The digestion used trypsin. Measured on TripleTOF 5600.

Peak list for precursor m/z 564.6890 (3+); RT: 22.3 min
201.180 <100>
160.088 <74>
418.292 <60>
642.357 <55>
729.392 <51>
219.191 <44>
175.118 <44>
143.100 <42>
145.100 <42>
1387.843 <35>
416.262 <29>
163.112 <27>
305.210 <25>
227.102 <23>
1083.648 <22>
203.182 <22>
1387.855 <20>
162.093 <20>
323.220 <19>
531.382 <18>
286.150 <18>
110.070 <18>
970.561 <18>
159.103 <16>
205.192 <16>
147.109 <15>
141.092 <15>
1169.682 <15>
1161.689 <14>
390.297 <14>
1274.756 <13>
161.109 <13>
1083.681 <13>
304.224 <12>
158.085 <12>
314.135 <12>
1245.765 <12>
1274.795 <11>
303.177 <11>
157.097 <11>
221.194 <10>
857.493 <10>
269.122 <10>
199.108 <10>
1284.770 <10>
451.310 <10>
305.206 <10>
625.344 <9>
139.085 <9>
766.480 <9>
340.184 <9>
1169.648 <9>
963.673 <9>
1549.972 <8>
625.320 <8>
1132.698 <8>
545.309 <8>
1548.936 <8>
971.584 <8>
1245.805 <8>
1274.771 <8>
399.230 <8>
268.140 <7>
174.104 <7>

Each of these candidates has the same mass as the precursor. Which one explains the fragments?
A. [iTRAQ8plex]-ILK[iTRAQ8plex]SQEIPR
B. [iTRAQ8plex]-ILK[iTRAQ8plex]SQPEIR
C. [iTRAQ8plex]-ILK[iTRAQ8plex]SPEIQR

C, sequence [iTRAQ8plex]-ILK[iTRAQ8plex]SPEIQR.

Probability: 99%
Fragment ions: 418.292: b(1), 642.357: y(5), 729.392: y(6), 175.118: y(1), 416.262: y(3), 531.382: b(2), 286.150: y(2)-NH3, 1161.689: y(7), 390.297: a(1), 314.135: SPE internal, 303.177: y(2), 340.184: PEI internal, 963.673: b(3), 625.320: y(5)-NH3, 545.309: y(4), 1274.771: y(8), 399.230: y(3)-NH3